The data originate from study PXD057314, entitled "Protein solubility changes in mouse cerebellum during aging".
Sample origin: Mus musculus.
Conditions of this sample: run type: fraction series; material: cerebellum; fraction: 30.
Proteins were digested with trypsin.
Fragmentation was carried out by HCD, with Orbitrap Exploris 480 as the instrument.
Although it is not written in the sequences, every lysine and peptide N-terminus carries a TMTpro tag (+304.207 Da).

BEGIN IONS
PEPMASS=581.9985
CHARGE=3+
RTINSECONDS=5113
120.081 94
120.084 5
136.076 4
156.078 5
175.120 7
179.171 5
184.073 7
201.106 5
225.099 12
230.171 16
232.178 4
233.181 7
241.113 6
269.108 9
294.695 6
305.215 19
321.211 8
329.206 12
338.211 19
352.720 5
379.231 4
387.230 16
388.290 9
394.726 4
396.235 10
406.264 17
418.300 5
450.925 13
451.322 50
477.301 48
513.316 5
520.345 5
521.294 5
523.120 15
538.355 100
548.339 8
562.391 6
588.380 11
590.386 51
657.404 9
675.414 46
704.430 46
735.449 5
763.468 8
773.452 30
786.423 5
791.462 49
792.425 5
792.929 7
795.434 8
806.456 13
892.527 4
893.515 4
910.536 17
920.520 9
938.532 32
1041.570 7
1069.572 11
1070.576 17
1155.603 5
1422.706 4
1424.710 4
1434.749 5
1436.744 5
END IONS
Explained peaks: 538.36 y2, 120.08 imm(F), 590.39 b3, 451.32 y1, 791.46 b5, 477.30 b2, 675.41 y3, 704.43 b4, 938.53 b6, 773.45 b5-18, 338.21 y3(2+), 305.22 tag ion, 406.26 b1, 910.54 a6, 806.46 y4, 225.10 int(HS), 329.21 y3-18(2+), 1069.57 b7, 920.52 b6-18, 269.11 int(MH), 657.40 y3-18, 763.47 a5, 241.11 int(MH-28), 562.39 a3, 520.35 y2-18, 394.73 y4-18(2+)
Best hit: TALNSFMHSK
How sure: 99%
Chemical formula: C65[13C]14H128N16[15N]4O21S
Intensity explained: 73%
Bond coverage: 9 of 9
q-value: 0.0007
Protein: Ribosome quality control complex subunit NEMF (Nemf, Q8CCP0)
Measured neutral mass: 1742.974 Da
Stretches of unproven order: none